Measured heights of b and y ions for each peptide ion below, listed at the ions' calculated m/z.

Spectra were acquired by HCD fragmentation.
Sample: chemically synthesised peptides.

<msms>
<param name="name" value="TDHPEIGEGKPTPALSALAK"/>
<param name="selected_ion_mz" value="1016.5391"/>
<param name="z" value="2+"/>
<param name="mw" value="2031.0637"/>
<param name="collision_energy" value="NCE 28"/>
<mz_array>147.113 218.150 331.234 354.141 402.271 489.303 580.236 693.320 750.342 770.477 791.446 839.972 851.426 879.384 907.968 908.502 936.406 943.486 968.578 1064.501 1096.672 1153.694 1262.601 1282.737 1339.758 1452.842 1678.937</mz_array>
<intensity_array>38 31 29 424 78 95 131 292 64 125 26 808 99 125 298 999 29 259 433 260 33 160 36 29 231 71 77</intensity_array>
<ann>"y1" "y2" "y3" "b3" "y4" "y5" "b5" "b6" "b7" "y8" "y16 2+" "y17 2+" "b17 2+" "b8" "b18 2+" "y18 2+" "b9" "b19 2+" "y10" "b10" "y11" "y12" "b12" "y13" "y14" "y15" "y17"</ann>
</msms>

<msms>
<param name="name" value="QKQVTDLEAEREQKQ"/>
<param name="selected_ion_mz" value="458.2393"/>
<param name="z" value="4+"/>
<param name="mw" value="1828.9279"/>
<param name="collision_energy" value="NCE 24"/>
<mz_array>147.076 242.648 257.161 275.171 293.171 296.823 339.837 344.690 350.685 377.532 385.219 403.230 407.227 409.212 415.874 444.730 449.556 471.748 484.288 507.267 509.252 519.262 525.265 532.273 561.960 565.794 567.964 585.336 623.307 673.831 688.374 700.362 714.360 723.365 778.389 787.394 813.446 817.416 888.453 1017.496</mz_array>
<intensity_array>148 17 23 42 76 6 6 22 65 123 72 28 23 44 23 541 73 12 41 6 866 15 7 8 25 530 95 9 999 267 17 78 17 47 17 26 8 13 20 16</intensity_array>
<ann>"y1" "b4 2+" "b2" "y2" "b5 2+" "y7 3+" "y8 3+" "y5 2+" "b6 2+" "y9 3+" "b3" "y3" "b7 2+" "y6 2+" "y10 3+" "y7 2+" "y11 3+" "b8 2+" "b4" "b9 2+" "y8 2+" "b13 3+" "y13 3+" "y4" "b14 3+" "y9 2+" "y14 3+" "b5" "y10 2+" "y11 2+" "y5" "b6" "b12 2+" "y12 2+" "b13 2+" "y13 2+" "b7" "y6" "y7" "y8"</ann>
</msms>

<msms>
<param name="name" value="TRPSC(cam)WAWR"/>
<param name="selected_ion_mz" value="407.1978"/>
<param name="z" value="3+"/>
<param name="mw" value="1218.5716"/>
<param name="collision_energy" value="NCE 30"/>
<mz_array>175.119 258.156 301.639 361.198 432.235 442.241 602.271 618.315 865.377</mz_array>
<intensity_array>825 338 37 558 999 308 344 700 141</intensity_array>
<ann>"y1" "b2" "b5 2+" "y2" "y3" "b4" "b5" "y4" "y6"</ann>
</msms>

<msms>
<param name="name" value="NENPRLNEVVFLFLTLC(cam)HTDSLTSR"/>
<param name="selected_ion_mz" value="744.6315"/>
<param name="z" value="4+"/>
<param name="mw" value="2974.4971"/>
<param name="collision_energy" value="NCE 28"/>
<mz_array>244.093 484.233 533.767 538.743 563.315 583.302 595.285 645.809 702.351 713.370 713.378 775.885 779.389 832.427 873.464 905.961 911.478 916.448 955.496 967.459 1066.528 1076.479 1165.596 1290.611 1312.664</mz_array>
<intensity_array>262 229 154 209 151 126 140 393 490 117 117 999 205 359 202 775 213 260 302 382 279 214 231 183 100</intensity_array>
<ann>"b2" "b8 2+" "b9 2+" "y9 2+" "y5" "b10 2+" "y10 2+" "y11 2+" "y12 2+" "y18 3+" "b12 2+" "y13 2+" "y7" "y14 2+" "y22 3+" "y15 2+" "y23 3+" "y8" "y16 2+" "b8" "b9" "y9" "b10" "y11" "b11"</ann>
</msms>

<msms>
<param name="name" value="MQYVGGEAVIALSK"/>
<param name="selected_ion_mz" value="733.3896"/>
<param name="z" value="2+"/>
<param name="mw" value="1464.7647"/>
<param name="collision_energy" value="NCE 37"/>
<mz_array>147.113 234.145 260.106 347.229 418.266 423.170 531.350 630.419 701.456 830.498 836.361 887.520 944.541 1043.609 1206.673</mz_array>
<intensity_array>50 168 999 107 240 247 153 45 49 13 6 35 176 70 48</intensity_array>
<ann>"y1" "y2" "b2" "y3" "y4" "b3" "y5" "y6" "y7" "y8" "b8" "y9" "y10" "y11" "y12"</ann>
</msms>

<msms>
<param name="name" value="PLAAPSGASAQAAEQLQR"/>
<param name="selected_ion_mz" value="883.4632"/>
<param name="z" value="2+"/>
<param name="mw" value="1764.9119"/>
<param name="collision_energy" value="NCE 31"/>
<mz_array>175.119 211.144 282.181 303.178 353.218 544.320 673.363 707.358 742.876 744.400 815.437 943.496 1014.533 1101.565 1172.602 1229.623 1316.655 1413.708 1484.745 1555.782</mz_array>
<intensity_array>115 268 749 30 352 83 45 318 106 73 94 110 110 169 88 140 143 999 124 115</intensity_array>
<ann>"y1" "b2" "b3" "y2" "b4" "y4" "y5" "y14 2+" "y15 2+" "y6" "y7" "y8" "y9" "y10" "y11" "y12" "y13" "y14" "y15" "y16"</ann>
</msms>

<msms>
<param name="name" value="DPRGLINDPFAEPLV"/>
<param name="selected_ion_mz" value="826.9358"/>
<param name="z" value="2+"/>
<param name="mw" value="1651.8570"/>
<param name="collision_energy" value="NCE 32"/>
<mz_array>118.086 213.087 231.170 328.223 369.188 383.714 441.227 457.266 489.754 539.294 563.288 598.807 652.378 663.328 711.854 766.421 772.424 881.448 887.451 978.500 1114.578 1125.569 1196.606 1325.648</mz_array>
<intensity_array>8 7 275 999 19 17 67 51 188 25 105 97 56 53 12 655 26 287 5 28 5 81 93 399</intensity_array>
<ann>"y1" "b2" "y2" "y3" "b3" "b7 2+" "b8 2+" "y4" "b9 2+" "b5" "b10 2+" "b11 2+" "b6" "b12 2+" "b13 2+" "b7" "y7" "b8" "y8" "b9" "y10" "b10" "b11" "b12"</ann>
</msms>